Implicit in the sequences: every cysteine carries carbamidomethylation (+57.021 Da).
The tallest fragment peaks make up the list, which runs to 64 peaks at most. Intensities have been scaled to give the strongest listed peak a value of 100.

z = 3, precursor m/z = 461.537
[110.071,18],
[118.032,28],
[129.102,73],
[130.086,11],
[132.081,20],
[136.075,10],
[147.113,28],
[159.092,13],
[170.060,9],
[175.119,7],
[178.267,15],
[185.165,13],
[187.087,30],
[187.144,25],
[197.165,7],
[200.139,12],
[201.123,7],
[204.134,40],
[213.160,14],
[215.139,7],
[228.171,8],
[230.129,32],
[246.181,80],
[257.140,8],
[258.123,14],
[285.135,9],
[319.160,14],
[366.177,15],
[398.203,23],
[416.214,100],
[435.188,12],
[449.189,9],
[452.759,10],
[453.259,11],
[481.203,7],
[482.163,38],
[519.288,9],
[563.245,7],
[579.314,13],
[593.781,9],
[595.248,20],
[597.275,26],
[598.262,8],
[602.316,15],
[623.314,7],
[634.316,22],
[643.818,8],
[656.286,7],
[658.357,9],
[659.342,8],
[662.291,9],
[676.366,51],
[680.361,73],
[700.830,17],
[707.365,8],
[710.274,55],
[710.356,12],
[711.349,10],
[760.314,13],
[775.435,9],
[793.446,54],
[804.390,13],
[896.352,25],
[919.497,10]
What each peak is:
416.214 → y4
129.102 → y1-H2O
204.134 → y2
482.163 → int HDND
230.129 → a2
147.113 → y1
398.203 → y4-H2O
110.071 → imm(H)
366.177 → int DLH
258.123 → b2
319.160 → y3
760.314 → y7
159.092 → imm(W)
130.086 → y1-NH3
449.189 → y8++
481.203 → int DLHD
563.245 → y10++
656.286 → y11++
Best candidate: AWDLHDNDPN[Deamidated]GK, almost certain, 99%
Modified residues: deamidation on N10
Molecular formula: C59H83N17O22
Calculated monoisotopic mass: 1381.5899 Da
Explained intensity: 35%
Organism: Saccharomyces cerevisiae
Order taken from the database: D3-L4, D6-D8

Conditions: Sample organism: Saccharomyces cerevisiae. Enzyme used for proteolysis: trypsin. Spectra from Orbitrap Fusion Lumos.